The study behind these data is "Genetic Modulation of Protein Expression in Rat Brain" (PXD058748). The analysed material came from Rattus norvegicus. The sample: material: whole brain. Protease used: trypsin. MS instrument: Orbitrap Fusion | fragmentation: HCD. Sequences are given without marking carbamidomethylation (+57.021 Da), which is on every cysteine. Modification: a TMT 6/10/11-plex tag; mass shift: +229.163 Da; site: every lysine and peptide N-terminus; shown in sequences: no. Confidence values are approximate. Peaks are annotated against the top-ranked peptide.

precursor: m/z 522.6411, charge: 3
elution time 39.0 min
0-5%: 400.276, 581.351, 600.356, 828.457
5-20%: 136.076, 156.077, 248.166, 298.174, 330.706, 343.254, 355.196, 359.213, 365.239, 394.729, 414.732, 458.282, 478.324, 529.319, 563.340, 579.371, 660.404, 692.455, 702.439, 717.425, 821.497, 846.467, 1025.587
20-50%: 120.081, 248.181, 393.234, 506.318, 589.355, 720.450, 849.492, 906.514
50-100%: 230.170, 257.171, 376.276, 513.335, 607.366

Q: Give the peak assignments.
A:
  376.276 y1
  513.335 y2
  257.171 y2^2
  660.404 y3
  330.706 y3^2
  717.425 y4
  359.213 y4^2
  846.467 y5
  393.234 b1
  506.318 b2
  607.366 b3
  720.450 b4
  849.492 b5
  906.514 b6
  828.457 y5-H2O
  414.732 y5-H2O^2
  589.355 b3-H2O
  702.439 b4-H2O
  365.239 a1
  478.324 a2
  579.371 a3
  692.455 a4
  821.497 a5
  120.081 imm. F
  136.076 imm. Y
  230.170 cleaved tag

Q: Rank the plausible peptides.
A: YLTLEGFHK
Probability correct: 99%